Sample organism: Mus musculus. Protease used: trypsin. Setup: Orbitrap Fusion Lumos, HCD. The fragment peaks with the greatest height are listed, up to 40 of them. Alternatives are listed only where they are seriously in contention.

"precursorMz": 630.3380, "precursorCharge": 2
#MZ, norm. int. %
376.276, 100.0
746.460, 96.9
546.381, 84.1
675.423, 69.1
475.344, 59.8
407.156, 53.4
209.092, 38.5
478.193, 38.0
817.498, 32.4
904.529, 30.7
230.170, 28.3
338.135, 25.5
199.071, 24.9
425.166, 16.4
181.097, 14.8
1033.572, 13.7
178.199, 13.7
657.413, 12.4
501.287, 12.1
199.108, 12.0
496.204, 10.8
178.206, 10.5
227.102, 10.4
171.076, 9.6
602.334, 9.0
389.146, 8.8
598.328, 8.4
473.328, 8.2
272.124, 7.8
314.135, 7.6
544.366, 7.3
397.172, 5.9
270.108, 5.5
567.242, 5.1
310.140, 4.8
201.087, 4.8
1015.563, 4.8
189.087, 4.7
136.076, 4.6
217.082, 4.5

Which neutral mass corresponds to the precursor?
1258.661 Da = 2 × (m/z − 1.00728).

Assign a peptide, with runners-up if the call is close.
{"EPESAAEAVK[+229.1629]": "near certain, 99%"}

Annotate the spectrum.
376.276 y1
475.344 y2
546.381 y3
675.423 y4
746.460 y5
817.498 y6
904.529 y7
1033.572 y8
227.102 b2
657.413 y4-H2O
1015.563 y8-H2O
209.092 b2-H2O
338.135 b3-H2O
425.166 b4-H2O
496.204 b5-H2O
567.242 b6-H2O
199.108 a2
189.087 int(ES-CO)
199.071 int(ES-H2O)
201.087 int(AE)
217.082 int(ES)
272.124 int(AAE)
314.135 int(PES)
230.170 whole tag

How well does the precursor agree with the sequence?
With a calculated m/z of 630.3377, the error comes to +0.5 ppm.

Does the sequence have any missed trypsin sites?
No missed sites.